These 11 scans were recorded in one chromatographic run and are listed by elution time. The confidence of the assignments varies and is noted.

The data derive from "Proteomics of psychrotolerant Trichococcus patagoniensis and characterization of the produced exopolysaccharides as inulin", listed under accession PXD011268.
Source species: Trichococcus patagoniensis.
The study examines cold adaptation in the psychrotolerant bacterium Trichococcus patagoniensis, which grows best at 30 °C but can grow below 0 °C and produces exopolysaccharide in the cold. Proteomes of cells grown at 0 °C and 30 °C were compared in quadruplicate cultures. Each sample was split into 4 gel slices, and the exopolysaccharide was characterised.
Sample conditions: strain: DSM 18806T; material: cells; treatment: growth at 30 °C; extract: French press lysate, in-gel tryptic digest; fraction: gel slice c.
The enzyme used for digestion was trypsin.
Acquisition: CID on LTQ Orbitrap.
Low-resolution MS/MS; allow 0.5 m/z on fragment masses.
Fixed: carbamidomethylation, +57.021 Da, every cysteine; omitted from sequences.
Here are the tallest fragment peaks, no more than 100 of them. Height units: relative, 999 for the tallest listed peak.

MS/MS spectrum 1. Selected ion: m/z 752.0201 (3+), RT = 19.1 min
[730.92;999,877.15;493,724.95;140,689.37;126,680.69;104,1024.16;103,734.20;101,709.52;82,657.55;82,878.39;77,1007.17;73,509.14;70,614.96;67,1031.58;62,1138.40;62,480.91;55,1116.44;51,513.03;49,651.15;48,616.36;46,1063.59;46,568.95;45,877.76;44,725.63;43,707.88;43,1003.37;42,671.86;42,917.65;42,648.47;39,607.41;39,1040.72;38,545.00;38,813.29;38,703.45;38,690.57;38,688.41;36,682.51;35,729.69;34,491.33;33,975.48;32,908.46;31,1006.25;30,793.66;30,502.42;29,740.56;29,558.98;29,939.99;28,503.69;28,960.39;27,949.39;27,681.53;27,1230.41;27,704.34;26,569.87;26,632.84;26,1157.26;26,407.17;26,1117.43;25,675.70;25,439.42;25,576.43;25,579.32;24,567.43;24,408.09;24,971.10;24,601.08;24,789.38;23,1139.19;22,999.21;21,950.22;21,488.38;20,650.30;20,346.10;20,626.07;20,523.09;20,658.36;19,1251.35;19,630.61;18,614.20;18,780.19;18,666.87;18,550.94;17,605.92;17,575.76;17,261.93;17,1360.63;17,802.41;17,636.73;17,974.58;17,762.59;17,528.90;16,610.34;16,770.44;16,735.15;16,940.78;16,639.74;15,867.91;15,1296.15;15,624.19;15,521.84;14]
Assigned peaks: 1024.16 is y8, 1138.40 is y9, 949.39 is y15 2+, 1063.59 is y17 2+, 709.52 is y17 3+, 1003.37 is b8, 1116.44 is b9, 1230.41 is b10, 1006.25 is y8-H2O, 1117.43 is b9 isotope
Peptide: KLDEKM(ox)EILNMPEEM(diox)AER
Match confidence: 0.80
Alternatives: none in contention

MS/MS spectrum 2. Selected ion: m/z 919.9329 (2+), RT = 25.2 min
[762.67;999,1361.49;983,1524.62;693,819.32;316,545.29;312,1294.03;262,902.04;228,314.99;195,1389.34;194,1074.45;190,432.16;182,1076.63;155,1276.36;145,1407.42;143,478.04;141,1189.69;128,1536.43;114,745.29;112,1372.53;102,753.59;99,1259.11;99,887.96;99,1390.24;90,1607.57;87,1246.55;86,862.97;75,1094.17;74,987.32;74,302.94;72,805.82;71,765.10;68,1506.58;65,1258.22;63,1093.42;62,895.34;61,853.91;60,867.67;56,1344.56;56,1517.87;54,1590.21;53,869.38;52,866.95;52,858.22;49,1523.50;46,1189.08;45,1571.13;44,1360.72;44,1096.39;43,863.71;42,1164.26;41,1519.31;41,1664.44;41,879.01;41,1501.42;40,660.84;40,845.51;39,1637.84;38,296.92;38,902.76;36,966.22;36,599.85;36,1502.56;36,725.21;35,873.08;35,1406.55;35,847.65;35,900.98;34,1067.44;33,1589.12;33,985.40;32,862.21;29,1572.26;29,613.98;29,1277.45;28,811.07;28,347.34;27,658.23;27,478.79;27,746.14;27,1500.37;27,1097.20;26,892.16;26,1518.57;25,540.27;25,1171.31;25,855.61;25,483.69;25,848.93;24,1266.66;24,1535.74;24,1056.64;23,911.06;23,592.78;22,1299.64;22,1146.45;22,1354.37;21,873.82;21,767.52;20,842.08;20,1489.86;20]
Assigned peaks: 302.94 is y3, 432.16 is y4, 545.29 is y5, 658.23 is y6, 745.29 is y7, 987.32 is y9, 1074.45 is y10, 1189.69 is y11, 1246.55 is y12, 1361.49 is y13, 1524.62 is y14, 762.67 is y14 2+, 819.32 is y15 2+, 314.99 is b3, 478.04 is b4, 765.10 is b7, 966.22 is b9, 1094.17 is b10, 1407.42 is b13, 1536.43 is b14, 1607.57 is b15, 1344.56 is y13-NH3, 1506.58 is y14-H2O, 296.92 is b3-H2O, 1164.26 is b11-NH3, 1276.36 is b12-H2O, 1389.34 is b13-H2O, 1518.57 is b14-H2O, 746.14 is y7 isotope, 1390.24 is b13-H2O isotope
Peptide: NSIYN(deam)GDSNQSIIEAGR
Match confidence: 0.99
Alternatives: none in contention
Precursor error: +3.8 ppm
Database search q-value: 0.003
From protein: GMP reductase (guaC, A0A2T5IK28)
Residues whose order the peaks leave open: N1-S2, G16-R17

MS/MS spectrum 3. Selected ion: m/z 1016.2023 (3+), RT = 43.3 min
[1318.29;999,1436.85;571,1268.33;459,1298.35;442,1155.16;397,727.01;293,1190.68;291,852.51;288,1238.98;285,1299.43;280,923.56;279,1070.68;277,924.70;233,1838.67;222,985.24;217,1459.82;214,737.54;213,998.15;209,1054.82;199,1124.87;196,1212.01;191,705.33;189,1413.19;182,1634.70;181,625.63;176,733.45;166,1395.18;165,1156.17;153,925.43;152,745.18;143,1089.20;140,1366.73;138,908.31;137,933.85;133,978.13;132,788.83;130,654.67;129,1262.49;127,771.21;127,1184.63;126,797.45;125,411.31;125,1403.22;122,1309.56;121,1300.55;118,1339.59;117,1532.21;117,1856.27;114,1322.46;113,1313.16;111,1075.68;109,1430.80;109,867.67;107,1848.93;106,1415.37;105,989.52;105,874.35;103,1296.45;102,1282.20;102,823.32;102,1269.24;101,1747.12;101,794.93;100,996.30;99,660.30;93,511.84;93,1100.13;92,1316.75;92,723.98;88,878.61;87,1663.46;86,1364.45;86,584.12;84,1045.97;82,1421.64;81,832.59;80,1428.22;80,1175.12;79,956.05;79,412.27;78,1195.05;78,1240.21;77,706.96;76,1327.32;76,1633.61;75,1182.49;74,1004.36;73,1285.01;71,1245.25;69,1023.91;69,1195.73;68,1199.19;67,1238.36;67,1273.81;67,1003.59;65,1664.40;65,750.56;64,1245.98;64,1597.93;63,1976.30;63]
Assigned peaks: 411.31 is y3, 737.54 is y6, 852.51 is y7, 923.56 is y8, 1070.68 is y9, 706.96 is y12 2+, 867.67 is y15 2+, 1045.97 is y18 2+, 750.56 is y20 3+, 1182.49 is y21 2+, 1268.33 is y24 2+, 625.63 is b7, 797.45 is b9, 1054.82 is b12, 1747.12 is b18, 874.35 is b18 2+, 1976.30 is b20, 1155.16 is b23 2+, 727.01 is b16-H2O 2+, 1195.73 is b24-H2O 2+, 788.83 is y13 2+ or y21 3+
Peptide: KLAVVGGGDSAVEEGTYLTQFADVNIVHR via the M+1 peak
Match confidence: 0.98
Alternatives: none in contention
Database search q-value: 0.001
From protein: Thioredoxin reductase (C8U37_106132, A0A2T5IMF8)
Residues whose order the peaks leave open: K1-V5, S10-A11, G15-Y17, T19-Q20, V24-I26, V27-R29

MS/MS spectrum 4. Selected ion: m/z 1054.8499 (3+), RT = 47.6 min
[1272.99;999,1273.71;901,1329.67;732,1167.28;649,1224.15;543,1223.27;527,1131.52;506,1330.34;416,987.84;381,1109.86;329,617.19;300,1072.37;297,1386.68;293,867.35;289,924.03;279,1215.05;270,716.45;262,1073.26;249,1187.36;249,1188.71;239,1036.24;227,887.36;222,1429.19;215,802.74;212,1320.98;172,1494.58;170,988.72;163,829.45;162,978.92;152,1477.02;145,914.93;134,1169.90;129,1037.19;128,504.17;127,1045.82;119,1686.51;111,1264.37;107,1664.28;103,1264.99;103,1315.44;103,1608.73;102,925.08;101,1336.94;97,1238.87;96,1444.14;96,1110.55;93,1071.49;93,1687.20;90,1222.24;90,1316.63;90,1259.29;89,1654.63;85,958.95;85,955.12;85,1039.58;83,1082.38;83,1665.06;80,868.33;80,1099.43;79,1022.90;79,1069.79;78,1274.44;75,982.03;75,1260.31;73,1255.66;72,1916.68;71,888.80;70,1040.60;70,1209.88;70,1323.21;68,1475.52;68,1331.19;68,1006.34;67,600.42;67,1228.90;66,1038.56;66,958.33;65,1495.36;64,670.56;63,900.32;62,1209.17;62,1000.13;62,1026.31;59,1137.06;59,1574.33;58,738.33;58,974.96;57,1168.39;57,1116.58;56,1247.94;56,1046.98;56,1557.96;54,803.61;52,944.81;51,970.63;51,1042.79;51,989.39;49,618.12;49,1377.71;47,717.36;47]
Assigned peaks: 504.17 is y4, 829.45 is y7, 900.32 is y8, 1072.37 is y10, 1187.36 is y11, 1315.44 is y12, 1916.68 is y17, 1209.17 is y21 2+, 1330.34 is y23 2+, 1475.52 is b13, 738.33 is b13 2+, 802.74 is b14 2+, 867.35 is b15 2+, 924.03 is b16 2+, 987.84 is b17 2+, 1045.82 is b18 2+, 1131.52 is b20 2+, 1167.28 is b21 2+, 1223.27 is b22 2+, 1329.67 is b24 2+, 1386.68 is b25 2+, 1444.14 is b26 2+, 1494.58 is b27 2+, 914.93 is b16-H2O 2+, 978.92 is b17-H2O 2+, 1377.71 is b25-H2O 2+, 617.19 is y5 or b6, 716.45 is y6 or b19 3+, 958.95 is y17 2+ or y25 3+, 1215.05 is b22-NH3 2+ or b22-H2O 2+, 1272.99 is y22 2+ or b23 2+, 1073.26 is y10 isotope, 1316.63 is y12 isotope
Peptide: TGEITDKHFTDMVEELQDGDALVLNNTR via the M+1 peak
Match confidence: 0.99
Alternatives: none in contention
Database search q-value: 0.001
From protein: S-adenosylmethionine:tRNA ribosyltransferase-isomerase (queA, A0A2T5ILH0)
Residues whose order the peaks leave open: T1-T5, D6-K7, H8-D11, M12-V13, G19-D20, V23-L24

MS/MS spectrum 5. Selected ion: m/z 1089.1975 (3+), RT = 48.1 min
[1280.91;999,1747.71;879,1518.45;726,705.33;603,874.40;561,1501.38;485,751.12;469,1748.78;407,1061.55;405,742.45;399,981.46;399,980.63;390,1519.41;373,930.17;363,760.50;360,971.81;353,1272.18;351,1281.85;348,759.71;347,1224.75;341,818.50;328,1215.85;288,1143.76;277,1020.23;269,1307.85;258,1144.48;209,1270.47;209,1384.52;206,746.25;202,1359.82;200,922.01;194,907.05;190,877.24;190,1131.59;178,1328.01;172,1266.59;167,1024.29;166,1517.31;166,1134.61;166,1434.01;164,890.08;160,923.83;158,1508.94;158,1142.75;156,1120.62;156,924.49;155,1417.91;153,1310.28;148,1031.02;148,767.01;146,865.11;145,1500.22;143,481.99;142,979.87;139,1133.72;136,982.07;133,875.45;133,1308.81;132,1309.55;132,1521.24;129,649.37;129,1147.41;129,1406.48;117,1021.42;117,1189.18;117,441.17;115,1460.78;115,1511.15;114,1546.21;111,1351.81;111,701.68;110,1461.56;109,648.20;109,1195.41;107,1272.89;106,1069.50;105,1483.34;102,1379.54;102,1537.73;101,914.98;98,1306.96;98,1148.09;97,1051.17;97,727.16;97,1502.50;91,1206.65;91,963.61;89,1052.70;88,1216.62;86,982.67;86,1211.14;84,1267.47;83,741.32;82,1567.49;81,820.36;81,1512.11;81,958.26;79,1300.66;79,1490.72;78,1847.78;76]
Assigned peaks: 648.20 is y6, 705.33 is y7, 818.50 is y8, 981.46 is y9, 1144.48 is y10, 1406.48 is y12, 1747.71 is y15, 874.40 is y15 2+, 923.83 is y16 2+, 1270.47 is y22 2+, 1328.01 is y23 2+, 1384.52 is y24 2+, 1434.01 is y25 2+, 1483.34 is y26 2+, 727.16 is b7, 1147.41 is b10, 759.71 is b14 2+, 930.17 is b17 2+, 979.87 is b18 2+, 1061.55 is b19 2+, 1224.75 is b21 2+, 1280.91 is b22 2+, 1309.55 is b23 2+, 1417.91 is b25 2+, 1546.21 is b28 2+, 751.12 is b14-H2O 2+, 1052.70 is b19-H2O 2+, 1272.18 is b22-H2O 2+, 1300.66 is b23-H2O 2+, 1490.72 is a14, 1748.78 is y15 isotope
Peptide: QN(deam)GVVIDKYEASNVPEDVYYYLGTDSLGR
Match confidence: 0.70
Alternatives: Q(deam)NGVVIDKYEASNVPEDVYYYLGTDSLGR 0.15; QNGVVIDKYEASN(deam)VPEDVYYYLGTDSLGR 0.05
From protein: Oligopeptide transport system permease protein (C8U37_10836, A0A2T5IKX8)

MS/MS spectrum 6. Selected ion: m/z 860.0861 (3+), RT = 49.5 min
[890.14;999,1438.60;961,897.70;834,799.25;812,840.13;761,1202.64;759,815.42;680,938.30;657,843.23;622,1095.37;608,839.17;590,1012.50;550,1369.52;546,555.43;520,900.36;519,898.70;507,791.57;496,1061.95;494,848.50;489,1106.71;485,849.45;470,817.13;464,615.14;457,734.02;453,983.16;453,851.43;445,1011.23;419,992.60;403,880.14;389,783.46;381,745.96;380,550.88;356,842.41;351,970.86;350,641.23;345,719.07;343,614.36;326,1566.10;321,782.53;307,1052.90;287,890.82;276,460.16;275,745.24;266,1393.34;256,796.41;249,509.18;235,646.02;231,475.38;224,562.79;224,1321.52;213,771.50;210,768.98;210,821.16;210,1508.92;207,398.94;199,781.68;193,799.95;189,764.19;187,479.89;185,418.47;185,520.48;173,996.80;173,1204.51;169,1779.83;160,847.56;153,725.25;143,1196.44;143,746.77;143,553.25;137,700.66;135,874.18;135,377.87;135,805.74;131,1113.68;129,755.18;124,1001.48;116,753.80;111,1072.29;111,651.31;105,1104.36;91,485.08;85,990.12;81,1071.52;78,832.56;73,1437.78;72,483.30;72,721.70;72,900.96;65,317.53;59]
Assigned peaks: 485.08 is y3, 614.36 is y4, 799.25 is y6, 900.36 is y7, 1095.37 is y19 2+, 848.50 is b8, 1437.78 is b13, 1508.92 is b14, 755.18 is b14 2+, 783.46 is b15 2+, 840.13 is b16 2+, 1779.83 is b17, 890.82 is b17 2+, 983.16 is b19 2+, 1202.64 is b22 2+, 745.96 is b14-H2O 2+
Peptide: AGLFLAM(ox)QYPSEIAGITNAEFM(diox)R
Match confidence: 0.40
Alternatives: none in contention

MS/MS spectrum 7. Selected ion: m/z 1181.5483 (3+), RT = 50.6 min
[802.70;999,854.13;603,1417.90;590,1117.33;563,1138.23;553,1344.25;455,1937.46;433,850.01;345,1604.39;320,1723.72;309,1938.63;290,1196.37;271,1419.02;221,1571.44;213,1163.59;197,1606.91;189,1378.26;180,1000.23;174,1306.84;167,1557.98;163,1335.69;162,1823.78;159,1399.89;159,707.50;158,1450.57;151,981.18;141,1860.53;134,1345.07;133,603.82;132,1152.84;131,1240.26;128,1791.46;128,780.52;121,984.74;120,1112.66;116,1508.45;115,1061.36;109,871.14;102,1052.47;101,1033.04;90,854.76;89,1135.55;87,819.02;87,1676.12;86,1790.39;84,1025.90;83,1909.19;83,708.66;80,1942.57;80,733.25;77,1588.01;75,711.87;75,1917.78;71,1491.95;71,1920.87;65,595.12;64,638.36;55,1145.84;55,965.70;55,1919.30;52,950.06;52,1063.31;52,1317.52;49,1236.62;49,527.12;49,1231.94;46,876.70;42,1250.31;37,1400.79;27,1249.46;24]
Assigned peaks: 854.13 is y7, 1135.55 is y10, 1249.46 is y11, 1378.26 is y12, 1604.39 is y14, 802.70 is y14 2+, 876.70 is y15 2+, 1025.90 is y18 2+, 1240.26 is y21 2+, 1450.57 is y25 2+, 1508.45 is y26 2+, 1557.98 is y27 2+, 527.12 is b5, 1790.39 is b16, 1937.46 is b17, 1344.25 is b24 2+, 1417.90 is b25 2+, 1117.33 is y10-H2O, 1917.78 is y17-H2O, 1938.63 is b17 isotope
Peptide: ISNIVDEGSFDEWNALM(ox)PEENPLAFPGYENK via the M+1 peak
Match confidence: 0.85
Alternatives: none in contention
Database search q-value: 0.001
From protein: Acetyl-coenzyme A carboxylase carboxyl transferase subunit beta (accD, A0A2T5IKG7)
Residues whose order the peaks leave open: I1-I4, E7-F10, D11-W13, N14-L16, P18-E19, P22-A24, P26-K31

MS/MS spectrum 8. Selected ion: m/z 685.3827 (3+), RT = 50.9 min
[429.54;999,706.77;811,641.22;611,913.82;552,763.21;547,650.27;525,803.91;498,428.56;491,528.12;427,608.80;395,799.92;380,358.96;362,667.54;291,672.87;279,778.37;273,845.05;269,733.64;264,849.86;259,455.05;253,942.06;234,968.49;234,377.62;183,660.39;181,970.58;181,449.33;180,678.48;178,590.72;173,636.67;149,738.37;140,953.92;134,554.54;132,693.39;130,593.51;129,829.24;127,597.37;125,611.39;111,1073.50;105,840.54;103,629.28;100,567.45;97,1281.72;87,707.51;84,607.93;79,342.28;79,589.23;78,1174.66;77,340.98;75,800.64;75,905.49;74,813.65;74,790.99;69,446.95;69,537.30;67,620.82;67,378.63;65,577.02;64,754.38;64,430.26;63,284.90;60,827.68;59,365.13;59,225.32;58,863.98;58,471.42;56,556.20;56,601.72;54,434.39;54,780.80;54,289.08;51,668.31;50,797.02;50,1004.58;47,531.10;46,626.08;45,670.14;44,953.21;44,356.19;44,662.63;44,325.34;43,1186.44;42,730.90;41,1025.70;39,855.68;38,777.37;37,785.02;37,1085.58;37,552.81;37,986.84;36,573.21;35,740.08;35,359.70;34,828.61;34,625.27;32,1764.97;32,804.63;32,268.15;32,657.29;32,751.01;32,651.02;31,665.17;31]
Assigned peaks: 365.13 is y3, 528.12 is y4, 641.22 is y5, 377.62 is y6 2+, 434.39 is y7 2+, 636.67 is y10 2+, 799.92 is y13 2+, 849.86 is y14 2+, 913.82 is y15 2+, 970.58 is y16 2+, 356.19 is b3, 455.05 is b4, 556.20 is b5, 1186.44 is b10, 593.51 is b10 2+, 650.27 is b11 2+, 706.77 is b12 2+, 763.21 is b13 2+, 845.05 is b14 2+, 953.92 is b16 2+, 840.54 is y14-H2O 2+, 1281.72 is b11-H2O
Peptide: LIEVTPKEFELLLYM(ox)AK via the M+1 peak
Match confidence: 0.99
Alternatives: none in contention
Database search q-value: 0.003
From protein: Two-component system alkaline phosphatase synthesis response regulator PhoP (C8U37_106155, A0A2T5IMG0)
Residues whose order the peaks leave open: P6-K7, E8-E10, M15-A16

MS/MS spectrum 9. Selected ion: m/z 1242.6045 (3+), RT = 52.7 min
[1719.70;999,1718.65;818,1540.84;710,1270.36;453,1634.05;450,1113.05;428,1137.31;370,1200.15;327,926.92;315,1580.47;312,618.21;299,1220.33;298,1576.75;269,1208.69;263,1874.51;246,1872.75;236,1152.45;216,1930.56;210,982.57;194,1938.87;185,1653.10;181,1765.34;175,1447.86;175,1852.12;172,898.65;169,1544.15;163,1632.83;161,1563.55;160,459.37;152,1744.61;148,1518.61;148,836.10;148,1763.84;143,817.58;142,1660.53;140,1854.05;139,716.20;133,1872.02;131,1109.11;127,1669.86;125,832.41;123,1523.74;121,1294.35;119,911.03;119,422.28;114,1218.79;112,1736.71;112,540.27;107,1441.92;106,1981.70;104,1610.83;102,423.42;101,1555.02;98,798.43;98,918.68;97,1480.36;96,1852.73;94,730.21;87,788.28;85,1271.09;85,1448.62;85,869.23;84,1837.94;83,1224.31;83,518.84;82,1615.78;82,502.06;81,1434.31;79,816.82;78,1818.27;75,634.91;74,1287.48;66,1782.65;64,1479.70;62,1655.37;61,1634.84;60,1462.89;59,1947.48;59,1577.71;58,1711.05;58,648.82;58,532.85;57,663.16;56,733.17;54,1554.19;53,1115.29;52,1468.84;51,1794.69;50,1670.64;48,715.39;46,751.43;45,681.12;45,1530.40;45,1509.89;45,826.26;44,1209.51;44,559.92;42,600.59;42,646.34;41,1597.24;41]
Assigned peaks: 618.21 is y5, 826.26 is y7, 1137.31 is y10, 1208.69 is y11, 1632.83 is y16, 816.82 is y16 2+, 898.65 is y17 2+, 1852.73 is y18, 926.92 is y18 2+, 1447.86 is y26 2+, 1540.84 is y28 2+, 1634.05 is y30 2+, 1113.05 is y31 3+, 1479.70 is b14, 1580.47 is b15, 1872.75 is b17, 1294.35 is b25 2+, 1518.61 is b29 2+, 1554.19 is b30 2+, 1610.83 is b31 2+, 1718.65 is b33 2+, 1615.78 is y16-NH3, 982.57 is y19-H2O 2+, 1220.33 is b12-NH3, 1563.55 is b15-NH3
Peptide: KATSAGEGENYEEITYEGYGPNGVAVLVHALTDNR via the M+1 peak
Match confidence: 0.90
Alternatives: none in contention
From protein: Probable transcriptional regulatory protein C8U37_109109 (C8U37_109109, A0A2T5IKK8)
Residues whose order the peaks leave open: K1-S4, G6-E7, G8-E9, N10-I14, Y16-E17, G20-V24, V26-V28, T32-D33, N34-R35

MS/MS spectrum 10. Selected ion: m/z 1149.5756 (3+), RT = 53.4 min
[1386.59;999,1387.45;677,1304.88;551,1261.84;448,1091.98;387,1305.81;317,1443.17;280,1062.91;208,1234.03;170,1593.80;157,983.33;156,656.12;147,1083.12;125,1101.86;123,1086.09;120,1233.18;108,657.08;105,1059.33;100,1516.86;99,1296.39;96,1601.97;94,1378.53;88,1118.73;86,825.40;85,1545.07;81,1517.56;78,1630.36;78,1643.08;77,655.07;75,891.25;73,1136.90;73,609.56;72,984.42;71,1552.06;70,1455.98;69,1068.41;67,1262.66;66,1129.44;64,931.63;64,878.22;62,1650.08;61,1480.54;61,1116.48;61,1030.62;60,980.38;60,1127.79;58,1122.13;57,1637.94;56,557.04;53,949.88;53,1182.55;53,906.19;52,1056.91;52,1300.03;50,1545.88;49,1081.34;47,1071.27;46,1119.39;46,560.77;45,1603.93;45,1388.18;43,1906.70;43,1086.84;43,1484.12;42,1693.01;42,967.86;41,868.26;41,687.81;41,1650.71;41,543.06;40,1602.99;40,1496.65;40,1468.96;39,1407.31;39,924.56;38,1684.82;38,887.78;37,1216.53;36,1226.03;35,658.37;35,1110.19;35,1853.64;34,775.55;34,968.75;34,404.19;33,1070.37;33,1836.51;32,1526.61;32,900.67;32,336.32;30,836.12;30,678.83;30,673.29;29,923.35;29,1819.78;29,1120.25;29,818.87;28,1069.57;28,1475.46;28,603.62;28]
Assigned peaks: 983.33 is y18 2+, 1083.12 is y20 2+, 1118.73 is y21 2+, 1233.18 is y23 2+, 1261.84 is y24 2+, 1304.88 is y25 2+, 1386.59 is y26 2+, 1443.17 is y27 2+, 1516.86 is y28 2+, 1545.07 is y29 2+, 924.56 is b9, 1480.54 is b15, 1593.80 is b16, 1650.71 is b17, 1296.39 is y25-H2O 2+, 1378.53 is y26-NH3 2+, 1062.91 is y30-H2O 3+, 1101.86 is b22-H2O 2+, 656.12 is y18 3+ or b7-H2O
Peptide: AVAN(deam)GM(ox)IYSGTQAQALGLVDEIAYTDDALKAMK via the M+1 peak
Match confidence: 0.60
Alternatives: AVANGM(ox)IYSGTQAQALGLVDEIAYTDDALKAMK via the M+2 peak 0.30
From protein: Protease-4 (C8U37_105132, A0A2T5IN38)

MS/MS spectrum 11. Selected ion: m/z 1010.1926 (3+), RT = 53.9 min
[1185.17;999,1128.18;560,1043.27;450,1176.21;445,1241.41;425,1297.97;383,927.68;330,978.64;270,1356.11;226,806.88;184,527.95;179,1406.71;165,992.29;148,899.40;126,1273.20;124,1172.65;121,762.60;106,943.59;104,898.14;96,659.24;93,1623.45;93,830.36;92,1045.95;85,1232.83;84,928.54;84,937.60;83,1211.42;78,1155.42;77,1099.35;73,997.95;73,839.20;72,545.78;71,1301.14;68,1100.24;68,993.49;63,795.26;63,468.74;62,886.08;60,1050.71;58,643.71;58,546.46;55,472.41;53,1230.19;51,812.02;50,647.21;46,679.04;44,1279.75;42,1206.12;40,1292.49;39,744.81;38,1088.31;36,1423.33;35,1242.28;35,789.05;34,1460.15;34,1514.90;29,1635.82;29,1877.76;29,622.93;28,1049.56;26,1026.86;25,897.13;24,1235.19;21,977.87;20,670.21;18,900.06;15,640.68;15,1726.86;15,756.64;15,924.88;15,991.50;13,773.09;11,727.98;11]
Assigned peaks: 1172.65 is y10, 806.88 is y13 2+, 1726.86 is y14, 899.40 is y15 2+, 978.64 is y17 2+, 1128.18 is y20 2+, 1185.17 is y21 2+, 1241.41 is y22 2+, 1297.97 is y23 2+, 1356.11 is y24 2+, 1406.71 is y25 2+, 659.24 is b6, 830.36 is b8, 1176.21 is y21-H2O 2+, 1232.83 is y22-H2O 2+, 943.59 is y8 or b9, 1043.27 is y18 2+ or b19 2+
Peptide: SETDIINGLETGADYYITKPFSPNLLR via the M+1 peak
Match confidence: 0.99
Alternatives: none in contention
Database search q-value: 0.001
From protein: DNA-binding response OmpR family regulator (C8U37_103119, A0A2T5IPI3)
Residues whose order the peaks leave open: S1-E2, L9-E10, T11-G12, Y15-I17, T18-R27